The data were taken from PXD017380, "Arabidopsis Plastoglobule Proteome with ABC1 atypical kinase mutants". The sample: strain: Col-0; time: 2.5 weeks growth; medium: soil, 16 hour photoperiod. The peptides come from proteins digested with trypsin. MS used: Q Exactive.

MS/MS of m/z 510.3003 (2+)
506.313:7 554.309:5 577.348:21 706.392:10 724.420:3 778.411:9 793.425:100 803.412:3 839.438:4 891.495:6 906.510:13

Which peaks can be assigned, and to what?
506.31: y4+
577.35: y5+
706.39: y6+
793.43: y7+
906.51: y8+

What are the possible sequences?
LLSEAAFIR
Posterior probability: 99%

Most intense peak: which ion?
m/z 793.425 is identified as y7+, representing the last 7 residues (SEAAFIR), charge 1+.

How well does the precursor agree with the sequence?
Theory gives m/z 510.2978; the error is then +4.8 ppm.

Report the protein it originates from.
Ribonuclease II, chloroplastic/mitochondrial (RNR1, Q6NQJ6), residues 541 to 549 (not unique: other genes encoding it, 2).